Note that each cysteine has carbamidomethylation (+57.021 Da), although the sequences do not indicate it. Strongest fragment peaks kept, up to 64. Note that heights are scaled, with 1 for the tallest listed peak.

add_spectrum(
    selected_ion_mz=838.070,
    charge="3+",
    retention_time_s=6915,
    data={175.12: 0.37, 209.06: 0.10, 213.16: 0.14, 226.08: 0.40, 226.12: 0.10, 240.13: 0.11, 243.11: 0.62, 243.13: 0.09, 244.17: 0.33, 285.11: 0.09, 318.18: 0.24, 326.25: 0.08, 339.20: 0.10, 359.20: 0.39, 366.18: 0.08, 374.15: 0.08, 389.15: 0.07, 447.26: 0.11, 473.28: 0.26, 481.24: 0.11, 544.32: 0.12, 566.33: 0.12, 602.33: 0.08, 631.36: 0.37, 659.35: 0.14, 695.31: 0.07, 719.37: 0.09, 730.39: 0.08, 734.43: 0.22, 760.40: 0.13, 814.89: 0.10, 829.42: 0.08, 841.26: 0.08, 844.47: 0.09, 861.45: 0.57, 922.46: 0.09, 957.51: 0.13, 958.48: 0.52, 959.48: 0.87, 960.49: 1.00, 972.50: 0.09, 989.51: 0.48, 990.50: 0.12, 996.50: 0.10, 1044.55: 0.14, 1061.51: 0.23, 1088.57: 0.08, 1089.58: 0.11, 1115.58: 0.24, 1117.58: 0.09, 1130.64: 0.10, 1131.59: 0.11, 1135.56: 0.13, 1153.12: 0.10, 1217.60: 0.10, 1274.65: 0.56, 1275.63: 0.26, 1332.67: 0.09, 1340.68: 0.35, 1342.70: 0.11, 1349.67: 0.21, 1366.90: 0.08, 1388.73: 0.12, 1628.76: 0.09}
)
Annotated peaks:
m/z 175.12: y1
m/z 226.08: b2-NH3
m/z 243.11: b2
m/z 366.18: int(LDH)
m/z 374.15: b3
m/z 389.15: int(MQE)
m/z 473.28: y4
m/z 544.32: y5
m/z 631.36: y6
m/z 760.40: y7
m/z 861.45: y8
m/z 989.51: y9
m/z 996.50: y18-H2O²⁺
m/z 1088.57: y10
m/z 1089.58: y10+i
m/z 1217.60: y11
m/z 1274.65: y12
Shortlist: {"NQMQEQLDHLGEVQTESAGIQR selected as M+1": "likely"}
Precursor neutral mass: 2511.188 Da (M+1 peak)

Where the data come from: The sample under study is from Homo sapiens. Conditions of this sample: material: colon mucosa biopsy; clinical group: rheumatoid arthritis, gastrointestinal healthy; method: label-free LC-MS/MS, Q Exactive Plus, positive DDA. The peptides come from proteins digested with trypsin. Fragmentation by HCD.